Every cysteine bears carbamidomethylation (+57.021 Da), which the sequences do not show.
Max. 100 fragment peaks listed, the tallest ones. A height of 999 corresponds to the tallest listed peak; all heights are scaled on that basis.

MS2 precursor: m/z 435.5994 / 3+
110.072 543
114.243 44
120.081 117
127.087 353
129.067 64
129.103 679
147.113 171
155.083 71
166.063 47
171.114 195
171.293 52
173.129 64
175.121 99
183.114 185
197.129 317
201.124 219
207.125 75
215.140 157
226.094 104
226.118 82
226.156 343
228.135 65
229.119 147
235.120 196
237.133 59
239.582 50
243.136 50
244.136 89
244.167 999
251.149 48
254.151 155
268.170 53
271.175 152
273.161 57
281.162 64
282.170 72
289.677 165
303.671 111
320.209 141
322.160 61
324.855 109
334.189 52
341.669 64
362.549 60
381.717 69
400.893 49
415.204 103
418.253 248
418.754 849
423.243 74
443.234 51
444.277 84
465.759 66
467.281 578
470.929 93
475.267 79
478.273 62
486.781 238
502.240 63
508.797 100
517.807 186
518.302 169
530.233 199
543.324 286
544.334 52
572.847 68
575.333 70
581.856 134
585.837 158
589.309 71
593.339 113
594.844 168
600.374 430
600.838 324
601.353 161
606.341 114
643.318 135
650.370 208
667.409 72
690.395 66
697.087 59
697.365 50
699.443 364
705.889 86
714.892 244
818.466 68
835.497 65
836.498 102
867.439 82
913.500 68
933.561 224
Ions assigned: y1 +K = 147.113, y2 +P = 244.167, y4 +SL = 444.277, y6 +GV = 600.374, y7 +V = 699.443, y8 +H = 836.498, y8^2+ = 418.754, y9 +P = 933.561, y9^2+ = 467.281, y10^2+ +T = 517.807, y11^2+ +K = 581.856, b2 +[Carbamyl]-VK = 271.175, b5 +TPH = 606.341, b5^2+ = 303.671, b7^2+ +VG = 381.717, y1-18 = 129.103, y2-18 = 226.156, y10-18^2+ = 508.797, y11-18^2+ = 572.847, b2-17 = 254.151, b2-18^2+ = 127.087, b5-17 = 589.309, b9-18^2+ = 465.759, int. SL-28 = 173.129, int. SL-18 = 183.114, int. SL = 201.124, int. PH-28 = 207.125, int. PH = 235.120, int. HV = 237.133, int. PHV = 334.189, imm(H) = 110.072
Proposed sequence: [Carbamyl]-VKTPHVGVSLPK
Confidence in the match: toss-up, 45%
Competing matches: VK[Carbamyl]TPHVGVSLPK (toss-up, 40%)
Too few site-determining ions to place the modification firmly.
Protein: Protein AHNAK2 isoform X1 (AHNAK2, A0ABM5FBR1) | Observed mass: 1303.776 Da

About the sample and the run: Species listed for the study: Anolis carolinensis and Pogona vitticeps. Tissue lysed in urea/thiourea/CHAPSO/DTT at 70 °C, homogenized, reduced, alkylated, SP3 bead cleanup, trypsin/LysC digestion, SPE; nano-LC Ultimate 3000 with Orbitrap Exploris 480 and FAIMS. Sample details: material: back skin. Enzymatic digestion was performed using trypsin. Instrument: Orbitrap Exploris 480; fragmentation: HCD.